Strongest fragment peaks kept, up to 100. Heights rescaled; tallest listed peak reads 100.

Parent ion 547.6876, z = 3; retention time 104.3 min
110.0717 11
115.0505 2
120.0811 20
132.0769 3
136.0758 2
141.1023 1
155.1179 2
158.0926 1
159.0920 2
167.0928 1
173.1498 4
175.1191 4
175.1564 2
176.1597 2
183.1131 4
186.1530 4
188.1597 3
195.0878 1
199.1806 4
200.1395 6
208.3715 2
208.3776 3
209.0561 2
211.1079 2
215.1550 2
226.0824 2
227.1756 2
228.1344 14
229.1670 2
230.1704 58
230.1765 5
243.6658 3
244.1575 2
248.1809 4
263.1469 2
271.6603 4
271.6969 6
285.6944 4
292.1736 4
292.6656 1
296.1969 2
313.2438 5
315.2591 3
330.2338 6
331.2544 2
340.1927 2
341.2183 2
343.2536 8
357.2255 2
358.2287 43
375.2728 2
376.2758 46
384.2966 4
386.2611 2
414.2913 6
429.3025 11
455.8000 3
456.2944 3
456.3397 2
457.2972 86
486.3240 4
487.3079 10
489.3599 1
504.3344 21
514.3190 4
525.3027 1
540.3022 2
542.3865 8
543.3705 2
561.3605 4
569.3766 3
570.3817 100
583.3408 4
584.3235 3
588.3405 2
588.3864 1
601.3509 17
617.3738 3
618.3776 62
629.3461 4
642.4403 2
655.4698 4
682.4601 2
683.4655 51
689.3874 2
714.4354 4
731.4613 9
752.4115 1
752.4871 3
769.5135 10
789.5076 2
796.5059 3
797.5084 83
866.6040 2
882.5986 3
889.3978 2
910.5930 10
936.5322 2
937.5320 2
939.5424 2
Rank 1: (tmt)-QVIINLINQK(tmt) (prob. 99%)
Modifications: a TMT 6/10/11-plex tag on the N-terminus and a TMT 6/10/11-plex tag on K10
Formula: C69[13C]8H135N17[15N]2O19
Share of listed intensity explained: 75%
Bonds covered: 9 of 9
Observed mass: 1640.041 Da
Peak assignments:
ion	m/z
y1	376.2758
y2	504.3344
y3	618.3776
y4	731.4613
b1	358.2287
b2	457.2972
b3	570.3817
b4	683.4655
b5	797.5084
b6	910.5930
y2-H2O	486.3240
y2-NH3	487.3079
y2-NH3++	244.1575
y3-NH3	601.3509
y4-NH3	714.4354
a1	330.2338
a2	429.3025
a3	542.3865
a4	655.4698
a5	769.5135
a6	882.5986
int(II-CO)	199.1806
int(IN-CO)	200.1395
int(II)	227.1756
int(IN)	228.1344
int(IIN)	341.2183
whole tag	230.1704

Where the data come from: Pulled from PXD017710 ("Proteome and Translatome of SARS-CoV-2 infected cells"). The sample was obtained from Homo sapiens. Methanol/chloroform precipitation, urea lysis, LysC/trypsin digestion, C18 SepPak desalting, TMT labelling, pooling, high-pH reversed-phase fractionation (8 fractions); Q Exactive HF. Experimental condition: run type: fraction series; material: cells; fraction: 8. Proteins were subjected to digestion with trypsin. Fragment spectra were generated by HCD and measured on Q Exactive HF.